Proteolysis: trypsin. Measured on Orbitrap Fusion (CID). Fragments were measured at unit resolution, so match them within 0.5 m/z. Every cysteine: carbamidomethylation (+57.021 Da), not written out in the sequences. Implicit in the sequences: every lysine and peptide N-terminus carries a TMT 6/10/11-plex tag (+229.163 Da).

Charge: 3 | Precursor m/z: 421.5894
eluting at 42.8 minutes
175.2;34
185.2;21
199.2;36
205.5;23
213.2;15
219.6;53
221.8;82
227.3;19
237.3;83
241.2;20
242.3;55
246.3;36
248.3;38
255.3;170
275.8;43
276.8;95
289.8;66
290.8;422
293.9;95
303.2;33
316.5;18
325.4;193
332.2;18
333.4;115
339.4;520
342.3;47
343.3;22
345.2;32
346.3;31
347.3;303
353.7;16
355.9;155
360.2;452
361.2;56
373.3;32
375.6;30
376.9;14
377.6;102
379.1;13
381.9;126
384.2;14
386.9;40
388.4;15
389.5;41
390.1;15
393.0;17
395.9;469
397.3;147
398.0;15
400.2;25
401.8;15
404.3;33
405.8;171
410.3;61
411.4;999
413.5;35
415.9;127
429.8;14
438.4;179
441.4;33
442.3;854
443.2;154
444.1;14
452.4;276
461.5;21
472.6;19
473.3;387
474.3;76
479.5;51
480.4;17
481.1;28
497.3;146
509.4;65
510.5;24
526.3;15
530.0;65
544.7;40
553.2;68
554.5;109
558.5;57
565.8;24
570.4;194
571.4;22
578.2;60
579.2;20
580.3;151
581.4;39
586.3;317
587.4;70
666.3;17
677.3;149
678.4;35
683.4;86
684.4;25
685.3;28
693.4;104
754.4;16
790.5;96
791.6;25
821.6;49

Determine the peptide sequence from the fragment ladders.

The neutral mass of the precursor (m/z 421.5894, 3+) is 1261.746 Da.

y series, read from the C-terminus, beginning at water plus a proton (19.018):
y1 175.2: +156.2 = R
y3 345.2: +170.0 = perhaps A + V, or G + L/I (order unknown)
y4 442.3: +97.1 = P
y5 570.4: +128.1 = Q
y6 683.4: +113.0 = L/I
Last y ion to MH+: 579.4 = an unread stretch

b series | from N-terminus | start H+ (1.007):
b2 438.4: +437.4 = perhaps A + H, after taking off the terminal +229.16 (order unknown)
b4 580.3: +141.9 = perhaps A + A
b5 693.4: +113.1 = L/I
b6 821.6: +128.2 = Q

Together the steps give <437.4><141.9>LQP<170.0>R, with each open stretch written as its mass. L is written for L/I.

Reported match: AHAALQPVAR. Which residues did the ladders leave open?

437.4: (+229.16)-AH, 437.259 by calculation
141.9: AA, 142.074 by calculation
170.0: VA, 170.106 by calculation
Peptide mass: 1261.746 Da (calculated).

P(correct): 0.99
Identified fragments:
175.2,y1
221.8,y4 2+
255.3,b3 2+
290.8,b4 2+
342.3,y6 2+
345.2,y3
347.3,b5 2+
377.6,y7 2+
410.3,a2
411.4,b6 2+
415.9,precursor-H2O 3+
438.4,b2
442.3,y4
443.2,y4 isotope
570.4,y5
571.4,y5 isotope
580.3,b4
581.4,b4 isotope
683.4,y6
684.4,y6 isotope
693.4,b5
821.6,b6